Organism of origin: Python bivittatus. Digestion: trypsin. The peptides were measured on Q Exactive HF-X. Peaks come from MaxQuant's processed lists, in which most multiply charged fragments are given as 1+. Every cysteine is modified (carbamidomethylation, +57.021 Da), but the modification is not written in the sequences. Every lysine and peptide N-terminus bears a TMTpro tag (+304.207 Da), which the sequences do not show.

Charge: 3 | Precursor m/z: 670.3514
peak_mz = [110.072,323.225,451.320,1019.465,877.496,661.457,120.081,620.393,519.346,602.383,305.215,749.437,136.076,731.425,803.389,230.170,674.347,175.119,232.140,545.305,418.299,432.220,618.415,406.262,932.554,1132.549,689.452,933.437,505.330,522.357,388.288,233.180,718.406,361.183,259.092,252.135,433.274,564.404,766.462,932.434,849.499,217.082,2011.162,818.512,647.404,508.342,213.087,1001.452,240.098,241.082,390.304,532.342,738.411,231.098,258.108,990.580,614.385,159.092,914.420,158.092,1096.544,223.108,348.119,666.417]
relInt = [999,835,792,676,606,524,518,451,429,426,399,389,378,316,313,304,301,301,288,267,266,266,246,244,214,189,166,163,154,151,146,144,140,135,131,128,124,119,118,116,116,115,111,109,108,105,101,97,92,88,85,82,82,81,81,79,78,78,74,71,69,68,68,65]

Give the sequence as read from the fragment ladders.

Precursor m/z 670.3514 at 3+ works out to 2008.032 Da neutral mass.

y ions, from the C-terminus, starting at water plus a proton (19.018):
y1 175.119: +156.101 = R
y2 232.140: +57.021 = G
y3 361.183: +129.043 = E
y4 432.220: +71.037 = A
y5 545.305: +113.085 = L/I
y6 674.347: +129.042 = E
y7 803.389: +129.042 = E
y8 932.434: +129.045 = E
y9 1019.465: +87.031 = S
y10 1132.549: +113.084 = L/I
What remains between the final y ion and the whole peptide (MH+)? 876.49 = residues not identified by this step

b ladder (N-terminus first), start = proton (1.007):
b1 406.262: +405.255 = T with the terminal +304.21
b2 519.346: +113.084 = L/I
b3 620.393: +101.047 = T
b4 749.437: +129.044 = E
b5 877.496: +128.059 = Q
b6 990.580: +113.084 = L/I

The sequence assigned to this spectrum is TLTEQLSEEELAEGR, and its computed mass is 2008.029 Da. The ladders do not distinguish L from I.

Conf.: 0.99
Fragment ions: 158.092 is y1-NH3 | 175.119 is y1 | 213.087 is internal TE-H2O | 217.082 is internal SE | 231.098 is internal TE | 232.140 is y2 | 240.098 is internal EQ-H2O | 241.082 is internal EE-H2O | 258.108 is internal EQ | 259.092 is internal EE | 305.215 is whole tag | 361.183 is y3 | 406.262 is b1 | 432.220 is y4 | 519.346 is b2 | 545.305 is y5 | 602.383 is b3-H2O | 620.393 is b3 | 674.347 is y6 | 731.425 is b4-H2O | 749.437 is b4 | 803.389 is y7 | 849.499 is a5 | 877.496 is b5 | 914.420 is y8-H2O | 932.434 is y8 | 990.580 is b6 | 1001.452 is y9-H2O | 1019.465 is y9 | 1132.549 is y10